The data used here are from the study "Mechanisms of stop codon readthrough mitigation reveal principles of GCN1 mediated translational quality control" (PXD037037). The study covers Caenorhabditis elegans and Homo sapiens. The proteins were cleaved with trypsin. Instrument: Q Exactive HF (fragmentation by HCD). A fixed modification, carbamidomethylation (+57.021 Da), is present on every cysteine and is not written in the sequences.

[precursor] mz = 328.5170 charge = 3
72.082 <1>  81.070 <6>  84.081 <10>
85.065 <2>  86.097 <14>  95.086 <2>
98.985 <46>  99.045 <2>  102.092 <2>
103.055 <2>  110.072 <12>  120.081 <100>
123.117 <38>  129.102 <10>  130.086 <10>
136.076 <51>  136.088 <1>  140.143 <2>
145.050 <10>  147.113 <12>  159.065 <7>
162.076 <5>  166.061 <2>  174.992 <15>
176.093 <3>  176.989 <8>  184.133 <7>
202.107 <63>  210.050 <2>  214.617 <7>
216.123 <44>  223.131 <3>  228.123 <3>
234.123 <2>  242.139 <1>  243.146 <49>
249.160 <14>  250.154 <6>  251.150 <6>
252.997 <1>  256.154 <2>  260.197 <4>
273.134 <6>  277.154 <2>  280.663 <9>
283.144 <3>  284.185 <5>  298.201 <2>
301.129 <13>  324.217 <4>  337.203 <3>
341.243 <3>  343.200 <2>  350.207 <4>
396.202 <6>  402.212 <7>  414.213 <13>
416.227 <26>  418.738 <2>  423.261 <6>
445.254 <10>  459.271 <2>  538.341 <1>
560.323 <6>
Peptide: FYLHYLK, probability 0.95
Calculated monoisotopic mass: 982.5276 Da
Mass error: +1.6 ppm
Backbone bonds with an ion: 6 of 6
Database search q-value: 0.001
Protein: NADH dehydrogenase [ubiquinone] 1 beta subcomplex subunit 6 (ndub-6, Q23597)
Location: 103-109
Protein's organism: Caenorhabditis elegans
Measured neutral mass: 982.529 Da
Fragment matches: 120.081 Imm-F, 136.076 Imm-Y, 86.097 Imm-L/I, 414.213 int YLH, 110.072 Imm-H, 147.113 y1, 84.081 Imm-K-NH3, 130.086 y1-NH3, 129.102 y1-H2O, 280.663 y4^2, 560.323 y4, 423.261 y3, 260.197 y2, 337.203 y5^2, 283.144 a2, 418.738 y6^2